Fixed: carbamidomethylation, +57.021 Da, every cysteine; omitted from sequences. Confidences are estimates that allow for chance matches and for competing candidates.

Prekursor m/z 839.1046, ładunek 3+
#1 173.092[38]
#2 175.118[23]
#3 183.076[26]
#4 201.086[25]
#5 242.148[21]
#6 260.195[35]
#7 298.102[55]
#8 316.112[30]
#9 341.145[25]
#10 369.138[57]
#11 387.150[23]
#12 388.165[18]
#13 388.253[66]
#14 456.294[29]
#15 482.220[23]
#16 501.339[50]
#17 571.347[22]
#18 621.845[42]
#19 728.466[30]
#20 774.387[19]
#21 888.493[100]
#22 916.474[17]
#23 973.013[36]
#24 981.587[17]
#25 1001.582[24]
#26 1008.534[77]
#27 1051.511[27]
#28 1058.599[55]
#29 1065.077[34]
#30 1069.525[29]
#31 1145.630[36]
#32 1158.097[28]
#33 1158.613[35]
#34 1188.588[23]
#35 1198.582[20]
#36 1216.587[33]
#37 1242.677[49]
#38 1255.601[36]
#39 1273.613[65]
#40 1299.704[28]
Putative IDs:
  EADALALRDNFGPSGICNILGAIK | very strong
Modified residues: only the fixed ones; Monoisotopic mass: 2514.2901 Da; Precursor mass error: +0.8 ppm; Share of listed intensity explained: 88%; Order not fixed by the main ion series: E1-A2, R8-N10, N18-I19, G21-A22, I23-K24
Peaks accounted for: a2 173.092, b2-18 183.076, b2 201.086, internal LGA 242.148, y2 260.195, b3-18 298.102, b3 316.112, b4-18 369.138, b4 387.150, internal ICN 388.165, y4 388.253, b5-18 482.220, y5 501.339, y12^2 621.845, y7 728.466, y8 888.493, y17^2 916.474, y18^2 973.013, y9 1001.582, y19^2 1008.534, b10-18 1051.511, y10 1058.599, y20^2 1065.077, b10 1069.525, y11 1145.630, y22^2 1158.097, a11 1188.588, b11-18 1198.582, b11 1216.587, y12 1242.677, b12-18 1255.601, b12 1273.613, y13 1299.704

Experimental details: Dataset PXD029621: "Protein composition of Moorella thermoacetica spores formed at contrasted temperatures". Sample origin: Moorella thermoacetica ATCC 39073. Recorded for this sample: strain: ATCC 39073; material: spores; treatment: sporulation at 55 °C; medium: meat liver agar; extract: total spore protein extract. Enzyme used for proteolysis: trypsin. MS instrument: Exactive Plus | fragmentation: HCD.